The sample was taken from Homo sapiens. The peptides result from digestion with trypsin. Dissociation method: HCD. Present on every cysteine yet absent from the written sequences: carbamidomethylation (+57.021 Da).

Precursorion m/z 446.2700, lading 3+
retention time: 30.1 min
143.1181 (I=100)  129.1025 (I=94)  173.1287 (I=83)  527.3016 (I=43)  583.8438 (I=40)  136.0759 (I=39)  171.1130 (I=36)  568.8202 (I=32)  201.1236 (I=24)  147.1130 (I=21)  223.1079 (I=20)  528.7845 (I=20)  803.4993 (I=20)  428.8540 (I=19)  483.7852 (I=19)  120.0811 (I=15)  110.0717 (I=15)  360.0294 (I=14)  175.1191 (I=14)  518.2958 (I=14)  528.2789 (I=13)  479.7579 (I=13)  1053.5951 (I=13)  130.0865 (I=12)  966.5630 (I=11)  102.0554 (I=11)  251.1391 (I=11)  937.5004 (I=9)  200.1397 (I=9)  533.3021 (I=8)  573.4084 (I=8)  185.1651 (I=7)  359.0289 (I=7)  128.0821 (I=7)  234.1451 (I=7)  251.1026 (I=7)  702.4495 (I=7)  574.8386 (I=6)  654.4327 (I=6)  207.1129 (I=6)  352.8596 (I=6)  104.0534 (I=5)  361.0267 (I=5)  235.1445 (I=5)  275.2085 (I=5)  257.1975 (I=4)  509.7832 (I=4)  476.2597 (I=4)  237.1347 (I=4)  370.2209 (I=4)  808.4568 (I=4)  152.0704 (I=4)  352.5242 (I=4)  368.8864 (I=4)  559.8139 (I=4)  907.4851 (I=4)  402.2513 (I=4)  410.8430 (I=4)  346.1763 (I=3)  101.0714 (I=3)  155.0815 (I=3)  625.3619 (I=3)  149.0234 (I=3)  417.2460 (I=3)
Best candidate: AVISYTEGLKKK
Confidence: fairly high
Elemental formula: C61H105N15O18; Mass error: +8.9 ppm; Protein match: Tetratricopeptide repeat protein 4 (TTC4, O95801); Order not fixed by the main ion series: A1-V2, G8-K10
Peaks accounted for:
102.06,imm(E)
129.10,y1-H2O
130.09,y1-NH3
136.08,imm(Y)
143.12,a2
147.11,y1
171.11,b2
173.13,IS-CO internal
201.12,IS internal
223.11,SY-CO internal
251.10,SY internal
257.20,y2-H2O
275.21,y2
402.25,y7²⁺
483.79,y8²⁺
518.30,y9-H2O²⁺
527.30,y9²⁺
573.41,y5
574.84,y10-H2O²⁺
583.84,y10²⁺
702.45,y6
803.50,y7
966.56,y8
1053.60,y9